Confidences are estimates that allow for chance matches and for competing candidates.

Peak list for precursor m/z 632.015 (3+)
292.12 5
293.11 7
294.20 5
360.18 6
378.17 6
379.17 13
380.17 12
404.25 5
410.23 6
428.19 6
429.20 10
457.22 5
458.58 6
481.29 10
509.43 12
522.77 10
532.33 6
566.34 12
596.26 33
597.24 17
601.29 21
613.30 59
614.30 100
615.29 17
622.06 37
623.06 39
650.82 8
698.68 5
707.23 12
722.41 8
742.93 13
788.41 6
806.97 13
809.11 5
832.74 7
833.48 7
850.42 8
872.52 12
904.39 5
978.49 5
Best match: R(+6)LQQQQQQQQLAQMK(+4)
Estimated confidence: 0.99
Close rivals: nothing close
Elemental formula: C71[13C]6H130[2H]4N28O25S
Matched intensity: 22%
From protein: GRB10-interacting GYF protein 2 (GIGYF2, Q6Y7W6)
Residues: 908-922
Protein's organism: Homo sapiens
Stretches of unproven order: R1-Q3
Identified fragments:
- y3, 410.23
- y4, 481.29
- y6, 722.41
- y7, 850.42
- y8, 978.49
- b3, 404.25
- b4, 532.33
- b6, 788.41
- b8++, 522.77
- b10++, 650.82
- b11++, 707.23
- b12++, 742.93
- b13++, 806.97
- b14++, 872.52
- y7-NH3, 833.48

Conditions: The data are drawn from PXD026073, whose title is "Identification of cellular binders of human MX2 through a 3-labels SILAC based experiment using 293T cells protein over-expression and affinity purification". The sample derives from Homo sapiens. Sample conditions: strain: 293T; material: cell lysate; extract: streptavidin affinity purification. The enzyme used for digestion was trypsin. Note that the instrument was LTQ Orbitrap Velos. Fragment tolerance: 0.5 m/z.